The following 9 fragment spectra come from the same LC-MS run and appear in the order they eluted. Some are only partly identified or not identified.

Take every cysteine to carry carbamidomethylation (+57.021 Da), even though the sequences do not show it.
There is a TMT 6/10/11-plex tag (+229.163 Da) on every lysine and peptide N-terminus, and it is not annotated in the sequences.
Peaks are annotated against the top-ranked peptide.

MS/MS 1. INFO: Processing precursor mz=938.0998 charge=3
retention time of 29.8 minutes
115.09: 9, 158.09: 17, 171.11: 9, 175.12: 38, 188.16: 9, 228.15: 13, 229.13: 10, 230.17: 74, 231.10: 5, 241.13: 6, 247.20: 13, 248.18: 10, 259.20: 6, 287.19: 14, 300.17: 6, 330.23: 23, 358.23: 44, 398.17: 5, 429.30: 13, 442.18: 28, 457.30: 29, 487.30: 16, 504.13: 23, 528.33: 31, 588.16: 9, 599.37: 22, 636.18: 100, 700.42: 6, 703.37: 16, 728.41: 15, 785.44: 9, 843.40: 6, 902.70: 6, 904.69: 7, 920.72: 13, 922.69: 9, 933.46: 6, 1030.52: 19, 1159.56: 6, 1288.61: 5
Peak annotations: 175.12 = y1, 487.30 = y5, 703.37 = y7, 287.19 = b1, 358.23 = b2, 457.30 = b3, 528.33 = b4, 599.37 = b5, 728.41 = b6, 785.44 = b7, 158.09 = y1-NH3, 229.13 = y2-NH3, 300.17 = y3-NH3, 843.40 = b15-NH3++, 259.20 = a1, 330.23 = a2, 429.30 = a3, 700.42 = a6, 171.11 = internal AV, 231.10 = internal TE, 230.17 = whole tag
Sequences that fit:
#1 GAVAAEGASDTEREEPT[+79.9663]ESQ[+0.9840]GLAAR: fairly high
Calculated monoisotopic mass: 2811.2763 Da; Order not shown by the fragments: A8-E18, S19-Q20, G21-A24

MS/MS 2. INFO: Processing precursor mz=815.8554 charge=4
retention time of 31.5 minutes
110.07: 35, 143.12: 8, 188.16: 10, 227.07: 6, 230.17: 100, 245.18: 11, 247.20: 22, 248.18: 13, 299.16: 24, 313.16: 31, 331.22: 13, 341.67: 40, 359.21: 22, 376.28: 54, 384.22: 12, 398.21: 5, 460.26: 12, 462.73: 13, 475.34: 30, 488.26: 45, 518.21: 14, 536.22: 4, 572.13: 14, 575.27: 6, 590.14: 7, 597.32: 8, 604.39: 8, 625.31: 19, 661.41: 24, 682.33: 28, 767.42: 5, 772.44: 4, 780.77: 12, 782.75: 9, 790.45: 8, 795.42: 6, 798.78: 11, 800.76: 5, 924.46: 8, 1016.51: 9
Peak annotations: 376.28 = y1, 475.34 = y2, 604.39 = y3, 661.41 = y4, 790.45 = y5, 359.21 = b1, 488.26 = b2, 625.31 = b3, 313.16 = b3++, 682.33 = b4, 341.67 = b4++, 795.42 = b5, 398.21 = b5++, 924.46 = b6, 462.73 = b6++, 772.44 = y5-H2O, 331.22 = a1, 460.26 = a2, 597.32 = a3, 767.42 = a5, 110.07 = Imm-H, 230.17 = whole tag
Sequences that fit:
#1 EEHGIELS[+79.9663]S[+79.9663]PRHS[+79.9663]DNPSEEGEVK: very low
#2 EEHGIELSS[+79.9663]PRHS[+79.9663]DNPS[+79.9663]EEGEVK: very low
#3 EEHGIELS[+79.9663]S[+79.9663]PRHSDNPS[+79.9663]EEGEVK: very low
#4 EEHGIELS[+79.9663]SPRHS[+79.9663]DNPS[+79.9663]EEGEVK: very low
Localization is not certain.

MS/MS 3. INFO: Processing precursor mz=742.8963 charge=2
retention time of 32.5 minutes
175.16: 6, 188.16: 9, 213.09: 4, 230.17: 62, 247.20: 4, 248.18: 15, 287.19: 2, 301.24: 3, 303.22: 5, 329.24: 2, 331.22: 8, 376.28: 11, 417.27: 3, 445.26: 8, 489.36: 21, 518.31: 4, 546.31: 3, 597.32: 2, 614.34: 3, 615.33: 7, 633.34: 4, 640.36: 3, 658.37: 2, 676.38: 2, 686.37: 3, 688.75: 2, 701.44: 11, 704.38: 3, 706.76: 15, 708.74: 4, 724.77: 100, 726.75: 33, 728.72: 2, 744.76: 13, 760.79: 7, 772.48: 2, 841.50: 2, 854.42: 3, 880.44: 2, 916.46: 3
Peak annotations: 376.28 = y1, 489.36 = y2, 701.44 = y4, 772.48 = y5, 331.22 = b1, 445.26 = b2, 546.31 = b3, 841.50 = y6-H3PO4, 615.33 = b4-H3PO4, 686.37 = b5-H3PO4, 303.22 = a1, 417.27 = a2, 518.31 = a3, 230.17 = whole tag
Sequences that fit:
#1 TNTS[+79.9663]APDLK: high
Calculated monoisotopic mass: 1483.7689 Da; Specificity: one end was not made by the enzyme; Order not shown by the fragments: P6-D7

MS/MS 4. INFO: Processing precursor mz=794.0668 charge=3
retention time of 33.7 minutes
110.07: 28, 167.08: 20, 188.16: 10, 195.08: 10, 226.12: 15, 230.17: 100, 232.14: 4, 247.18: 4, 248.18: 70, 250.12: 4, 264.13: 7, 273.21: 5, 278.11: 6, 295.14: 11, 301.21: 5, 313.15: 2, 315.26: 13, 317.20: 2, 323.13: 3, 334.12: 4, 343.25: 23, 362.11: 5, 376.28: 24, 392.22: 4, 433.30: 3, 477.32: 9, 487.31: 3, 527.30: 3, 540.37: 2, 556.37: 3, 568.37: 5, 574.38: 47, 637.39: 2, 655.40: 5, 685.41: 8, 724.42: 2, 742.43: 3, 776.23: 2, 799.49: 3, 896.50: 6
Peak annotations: 376.28 = y1, 477.32 = y2, 574.38 = y3, 799.49 = y5, 343.25 = b1, 568.37 = b3, 655.40 = b4, 742.43 = b5, 556.37 = y3-H2O, 685.41 = y4-NH3, 637.39 = b4-H2O, 724.42 = b5-H2O, 315.26 = a1, 540.37 = a3, 295.14 = internal PQS-H2O, 313.15 = internal PQS, 362.11 = internal S[+79.9663]PP, 230.17 = whole tag
Sequences that fit:
#1 LPQSSSSESS[+79.9663]PPSPQPTK via the M+1 peak: very low
#2 LPQSSSSESSPPS[+79.9663]PQPTK via the M+1 peak: very low
#3 LPQSSS[+79.9663]SESSPPSPQPTK via the M+1 peak: very low
#4 LPQSSSS[+79.9663]ESSPPSPQPTK via the M+1 peak: very low
Localization is not certain.

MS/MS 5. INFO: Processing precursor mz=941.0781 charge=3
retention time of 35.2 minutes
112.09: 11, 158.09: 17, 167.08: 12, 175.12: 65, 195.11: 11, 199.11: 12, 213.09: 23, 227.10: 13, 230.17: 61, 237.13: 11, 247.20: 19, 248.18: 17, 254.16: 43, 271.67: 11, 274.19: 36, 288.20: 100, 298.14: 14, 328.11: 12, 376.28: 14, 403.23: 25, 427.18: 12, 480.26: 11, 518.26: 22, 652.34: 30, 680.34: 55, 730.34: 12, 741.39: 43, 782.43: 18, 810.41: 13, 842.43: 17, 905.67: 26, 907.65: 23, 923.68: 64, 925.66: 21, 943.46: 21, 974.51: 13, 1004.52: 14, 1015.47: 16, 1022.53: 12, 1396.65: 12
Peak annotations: 175.12 = y1, 274.19 = y2, 403.23 = y3, 518.26 = y4, 730.34 = y6, 1015.47 = y9, 158.09 = y1-NH3, 271.67 = b3-H3PO4++, 328.11 = internal PDD, 112.09 = Imm-R-NH3, 230.17 = whole tag
Sequences that fit:
#1 SRS[+79.9663]LSNSNPDISGT[+79.9663]PTSPDDEVR via the M+1 peak: very low
#2 S[+79.9663]RSLSNSNPDISGT[+79.9663]PTSPDDEVR via the M+1 peak: very low
#3 SRS[+79.9663]LSNS[+79.9663]NPDISGTPTSPDDEVR via the M+1 peak: very low
#4 SRS[+79.9663]LSNSNPDIS[+79.9663]GTPTSPDDEVR via the M+1 peak: very low
Localization is not certain.

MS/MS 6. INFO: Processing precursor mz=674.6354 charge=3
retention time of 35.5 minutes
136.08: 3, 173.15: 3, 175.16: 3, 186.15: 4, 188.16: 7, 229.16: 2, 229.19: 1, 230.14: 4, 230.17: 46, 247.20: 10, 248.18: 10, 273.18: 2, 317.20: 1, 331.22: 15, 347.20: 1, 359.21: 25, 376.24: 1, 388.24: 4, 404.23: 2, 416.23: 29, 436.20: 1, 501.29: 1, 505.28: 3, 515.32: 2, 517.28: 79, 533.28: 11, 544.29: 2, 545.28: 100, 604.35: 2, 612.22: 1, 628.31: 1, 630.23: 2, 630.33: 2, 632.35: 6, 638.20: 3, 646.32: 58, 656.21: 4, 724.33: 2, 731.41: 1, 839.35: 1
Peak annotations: 724.33 = y5, 839.35 = y6, 317.20 = b1, 404.23 = b2, 533.28 = b3, 632.35 = b4, 731.41 = b5, 376.24 = a2, 505.28 = a3, 604.35 = a4, 136.08 = Imm-Y, 230.17 = whole tag
Sequences that fit:
#1 SSEVVLS[+79.9663]GDDEEYQR: medium

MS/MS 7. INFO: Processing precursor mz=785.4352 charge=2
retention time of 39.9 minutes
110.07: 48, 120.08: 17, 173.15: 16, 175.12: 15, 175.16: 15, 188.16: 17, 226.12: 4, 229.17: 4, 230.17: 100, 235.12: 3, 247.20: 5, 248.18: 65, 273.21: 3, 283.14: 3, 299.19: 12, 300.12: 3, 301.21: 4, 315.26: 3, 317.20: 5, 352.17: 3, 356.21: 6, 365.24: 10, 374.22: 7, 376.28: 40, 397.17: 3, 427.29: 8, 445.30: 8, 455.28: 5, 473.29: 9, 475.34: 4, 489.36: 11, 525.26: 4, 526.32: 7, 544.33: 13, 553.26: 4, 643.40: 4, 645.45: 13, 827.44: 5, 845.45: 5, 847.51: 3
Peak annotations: 376.28 = y1, 489.36 = y2, 645.45 = y4, 317.20 = b1, 374.22 = b2, 473.29 = b3, 544.33 = b4, 643.40 = b5, 356.21 = b2-H2O, 455.28 = b3-H2O, 526.32 = b4-H2O, 827.44 = b7-H3PO4, 445.30 = a3, 230.17 = whole tag
Sequences that fit:
#1 SGVAVS[+79.9663]DGVIK: fairly high
Calculated monoisotopic mass: 1568.8581 Da; Specificity: one end was not made by the enzyme; Order not shown by the fragments: S6-D7, G8-V9

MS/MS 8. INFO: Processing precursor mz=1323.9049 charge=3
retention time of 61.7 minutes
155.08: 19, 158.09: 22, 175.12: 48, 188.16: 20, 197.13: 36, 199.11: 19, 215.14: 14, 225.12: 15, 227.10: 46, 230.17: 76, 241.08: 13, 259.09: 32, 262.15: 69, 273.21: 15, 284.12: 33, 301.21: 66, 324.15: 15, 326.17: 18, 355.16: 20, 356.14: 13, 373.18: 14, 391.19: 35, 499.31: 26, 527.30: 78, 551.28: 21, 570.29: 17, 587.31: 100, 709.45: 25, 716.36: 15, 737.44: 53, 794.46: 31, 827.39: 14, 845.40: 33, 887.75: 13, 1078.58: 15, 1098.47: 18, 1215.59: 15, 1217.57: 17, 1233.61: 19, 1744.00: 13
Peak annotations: 175.12 = y1, 262.15 = y2, 587.31 = b3, 716.36 = b4, 845.40 = b5, 158.09 = y1-NH3, 570.29 = y5-NH3, 827.39 = b5-H2O
Sequences that fit:
#1 VEEEERDPQS[+79.9663]PEFEIEEEEEM[+15.9949]LS[+79.9663]SVIPDSR via the M+1 peak: very low
#2 VEEEERDPQS[+79.9663]PEFEIEEEEEM[+15.9949]LSS[+79.9663]VIPDSR via the M+1 peak: very low
Localization is not certain.

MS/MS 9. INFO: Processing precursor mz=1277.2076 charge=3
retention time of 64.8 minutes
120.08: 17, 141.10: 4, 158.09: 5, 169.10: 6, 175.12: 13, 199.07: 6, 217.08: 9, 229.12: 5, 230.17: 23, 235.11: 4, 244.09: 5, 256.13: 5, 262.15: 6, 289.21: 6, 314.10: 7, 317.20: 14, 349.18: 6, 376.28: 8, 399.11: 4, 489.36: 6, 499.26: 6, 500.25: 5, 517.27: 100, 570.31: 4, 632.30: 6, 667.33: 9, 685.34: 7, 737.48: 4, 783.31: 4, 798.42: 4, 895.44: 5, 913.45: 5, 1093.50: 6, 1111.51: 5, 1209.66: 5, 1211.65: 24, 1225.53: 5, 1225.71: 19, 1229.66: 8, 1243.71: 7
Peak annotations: 175.12 = y1, 262.15 = y2, 349.18 = y3, 517.27 = y5, 632.30 = y6, 317.20 = b1, 783.31 = b5, 158.09 = y1-NH3, 499.26 = y5-H2O, 500.25 = y5-NH3, 570.31 = b4-H3PO4, 685.34 = b5-H3PO4, 798.42 = b6-H3PO4, 913.45 = b7-H3PO4, 289.21 = a1, 141.10 = internal PA-CO, 169.10 = internal PA, 199.07 = internal DT-H2O, 217.08 = internal DT, 229.12 = internal DL, 244.09 = internal DQ, 256.13 = internal PAS, 120.08 = Imm-F, 230.17 = whole tag
Sequences that fit:
#1 SPSS[+79.9663]DLDTDAEGDDFELLDQSELS[+79.9663]QLDPASSR via the M+1 peak: very low
#2 SPSS[+79.9663]DLDTDAEGDDFELLDQS[+79.9663]ELSQLDPASSR via the M+1 peak: very low
#3 SPS[+79.9663]SDLDTDAEGDDFELLDQSELS[+79.9663]QLDPASSR via the M+1 peak: very low
#4 SPS[+79.9663]SDLDTDAEGDDFELLDQS[+79.9663]ELSQLDPASSR via the M+1 peak: very low
Localization is not certain.

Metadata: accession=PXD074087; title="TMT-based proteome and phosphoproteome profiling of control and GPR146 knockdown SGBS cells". The sample originates from Homo sapiens. The study asks how the orphan receptor GPR146 shapes protein abundance and phosphorylation signalling in human SGBS preadipocytes. Control and GPR146 knockdown cells (three replicates each) were multiplexed with TMT6plex and analysed as total proteome input and as TiO2-enriched phosphopeptides, each fractionated by high-pH reversed phase. Recorded for this sample: strain: SGBS; material: preadipocyte cells; extract: TiO2-enriched phosphopeptides; multiplexed conditions: control and GPR146 knockdown, 3 replicates each. Protein cleavage by trypsin. MS instrument: Orbitrap Fusion Lumos | fragmentation: HCD.